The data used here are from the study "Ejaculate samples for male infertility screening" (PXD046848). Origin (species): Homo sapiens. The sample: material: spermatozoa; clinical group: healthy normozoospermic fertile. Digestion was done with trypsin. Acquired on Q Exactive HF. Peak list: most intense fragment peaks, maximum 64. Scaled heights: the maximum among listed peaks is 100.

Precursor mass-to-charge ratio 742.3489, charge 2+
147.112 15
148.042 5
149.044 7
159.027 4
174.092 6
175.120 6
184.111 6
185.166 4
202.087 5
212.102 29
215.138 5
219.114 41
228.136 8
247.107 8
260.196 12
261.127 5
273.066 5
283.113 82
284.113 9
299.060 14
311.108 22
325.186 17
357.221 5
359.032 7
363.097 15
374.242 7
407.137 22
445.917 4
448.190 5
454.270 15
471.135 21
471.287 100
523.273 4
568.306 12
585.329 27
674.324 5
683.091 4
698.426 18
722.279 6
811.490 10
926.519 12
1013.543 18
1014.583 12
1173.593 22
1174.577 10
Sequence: M(ox)YC(cam)SDLLNPNLK (firm, 99%)
Calculated mass: 1482.6847 Da; Bond coverage: 10 of 11; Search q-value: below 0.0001; Protein: Sperm acrosome membrane-associated protein 3 (SPACA3, Q8IXA5); Taxon: Homo sapiens; Order not shown by the fragments: M1-Y2
Labelled peaks:
147.112 15 y1
148.042 5 unknown
149.044 7 unknown
159.027 4 unknown
174.092 6 unknown
175.120 6 unknown
184.111 6 unknown
185.166 4 unknown
202.087 5 unknown
212.102 29 int. NP
215.138 5 unknown
219.114 41 unknown
228.136 8 unknown
247.107 8 b2-CH4SO
260.196 12 y2
261.127 5 unknown
273.066 5 unknown
283.113 82 a2
284.113 9 unknown
299.060 14 unknown
311.108 22 b2
325.186 17 int. LNP
357.221 5 unknown
359.032 7 unknown
363.097 15 int. C(cam)SD
374.242 7 y3
407.137 22 b3-CH4SO
445.917 4 unknown
448.190 5 unknown
454.270 15 y4-NH3
471.135 21 b3
471.287 100 y4
523.273 4 unknown
568.306 12 y5-NH3
585.329 27 y5
674.324 5 unknown
683.091 4 unknown
698.426 18 y6
722.279 6 b6-CH4SO
811.490 10 y7
926.519 12 y8
1013.543 18 y9
1014.583 12 unknown
1173.593 22 y10
1174.577 10 unknown